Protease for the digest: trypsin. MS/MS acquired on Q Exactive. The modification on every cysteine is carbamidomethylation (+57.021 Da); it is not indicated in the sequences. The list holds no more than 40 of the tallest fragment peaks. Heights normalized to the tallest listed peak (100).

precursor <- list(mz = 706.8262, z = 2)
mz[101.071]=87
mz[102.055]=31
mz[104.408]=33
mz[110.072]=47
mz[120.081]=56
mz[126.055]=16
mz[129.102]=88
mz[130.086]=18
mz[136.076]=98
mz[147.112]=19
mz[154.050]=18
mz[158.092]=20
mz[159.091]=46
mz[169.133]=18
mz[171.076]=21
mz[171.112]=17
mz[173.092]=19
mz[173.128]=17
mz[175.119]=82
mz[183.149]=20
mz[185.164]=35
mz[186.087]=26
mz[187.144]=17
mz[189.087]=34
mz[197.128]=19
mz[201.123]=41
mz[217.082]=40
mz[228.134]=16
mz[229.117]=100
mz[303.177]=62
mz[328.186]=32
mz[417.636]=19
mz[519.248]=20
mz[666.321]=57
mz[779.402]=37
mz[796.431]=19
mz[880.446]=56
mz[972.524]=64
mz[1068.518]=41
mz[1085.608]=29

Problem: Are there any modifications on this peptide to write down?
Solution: No modification to report.

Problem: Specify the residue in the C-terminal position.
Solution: Residue: arginine (R).

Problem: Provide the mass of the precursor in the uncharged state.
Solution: Mass (neutral) 1411.638 Da, computed as (m/z − 1.00728) × 2.

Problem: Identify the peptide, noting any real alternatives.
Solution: {"SEQGMTLFTDAGR": "99%"}

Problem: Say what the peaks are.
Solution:
101.071 immonium Q
175.119 y1
303.177 y3
666.321 y6
120.081 immonium F
880.446 y8
1068.518 y10
217.082 b2
779.402 y7
189.087 a2
102.055 immonium E
158.092 y1-NH3
519.248 y5

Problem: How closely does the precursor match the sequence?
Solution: Calculated m/z 706.8274 implies an error of -1.6 ppm.